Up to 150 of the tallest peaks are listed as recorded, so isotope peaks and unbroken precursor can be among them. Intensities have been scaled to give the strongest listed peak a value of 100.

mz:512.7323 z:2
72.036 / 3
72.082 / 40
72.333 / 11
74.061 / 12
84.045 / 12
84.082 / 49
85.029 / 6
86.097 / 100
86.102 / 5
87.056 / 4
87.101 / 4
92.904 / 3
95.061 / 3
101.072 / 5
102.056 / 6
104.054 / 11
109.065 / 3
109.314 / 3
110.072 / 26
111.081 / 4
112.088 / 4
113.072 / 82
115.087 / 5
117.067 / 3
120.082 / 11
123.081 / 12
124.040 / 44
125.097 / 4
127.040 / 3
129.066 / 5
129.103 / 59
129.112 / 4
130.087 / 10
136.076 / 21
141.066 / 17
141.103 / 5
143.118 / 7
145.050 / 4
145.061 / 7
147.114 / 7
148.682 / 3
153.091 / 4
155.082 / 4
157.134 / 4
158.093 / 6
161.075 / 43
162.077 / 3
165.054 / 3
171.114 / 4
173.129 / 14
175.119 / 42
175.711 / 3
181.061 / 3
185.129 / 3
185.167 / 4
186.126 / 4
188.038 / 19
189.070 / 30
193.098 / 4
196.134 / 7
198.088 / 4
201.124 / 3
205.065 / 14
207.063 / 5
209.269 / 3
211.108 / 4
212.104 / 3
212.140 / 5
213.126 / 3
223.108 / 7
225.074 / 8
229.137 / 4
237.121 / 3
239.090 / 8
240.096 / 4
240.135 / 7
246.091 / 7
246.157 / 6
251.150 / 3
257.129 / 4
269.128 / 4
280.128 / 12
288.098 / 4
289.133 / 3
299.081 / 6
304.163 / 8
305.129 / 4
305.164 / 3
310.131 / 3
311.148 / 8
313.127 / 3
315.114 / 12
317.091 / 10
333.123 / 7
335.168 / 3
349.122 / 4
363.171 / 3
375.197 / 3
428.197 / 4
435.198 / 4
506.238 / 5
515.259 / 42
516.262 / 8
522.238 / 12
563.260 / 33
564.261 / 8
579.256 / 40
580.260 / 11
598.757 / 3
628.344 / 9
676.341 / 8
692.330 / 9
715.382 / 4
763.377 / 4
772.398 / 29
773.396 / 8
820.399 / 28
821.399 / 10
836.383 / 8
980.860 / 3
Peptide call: GM[Oxidation]GSIGAMER
Assignment confidence: tentative
Other candidates: GMGSIGAM[Oxidation]ER [tentative]
Too few site-determining ions to place the modification firmly.
Protein match: Inosine-5'-monophosphate dehydrogenase (guaB, A0A0K2G9X3)
Position in protein: 386-395
Species: Nitrospira moscoviensis
Peak labels (top candidate): 84.045 [imm(E-H2O)], 86.097 [imm(L/I)], 87.101 [imm(L/I) isotope], 102.056 [imm(E)], 104.054 [imm(M)], 112.088 [imm(R-NH3)], 129.112 [imm(R)], 141.066 [b2-CH4SO], 158.093 [y1-NH3], 175.119 [y1], 198.088 [b3-CH4SO], 205.065 [b2], 304.163 [y2], 305.164 [y2 isotope], 349.122 [b4], 435.198 [y3], 506.238 [y4], 563.260 [y5], 564.261 [y5 isotope], 676.341 [y6], 763.377 [y7], 820.399 [y8], 821.399 [y8 isotope]

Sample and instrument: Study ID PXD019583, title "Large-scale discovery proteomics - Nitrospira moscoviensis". The analysed material came from Nitrospira moscoviensis. Experimental condition: strain: M-1; genome: NZ_CP011801.1; material: cells; medium: NOB mineral salts medium with nitrite; setting: membrane bioreactor, steady state; extract: membrane protein fraction (DDM solubilised). For digestion, trypsin was used. Tandem mass spectra were obtained on Q Exactive.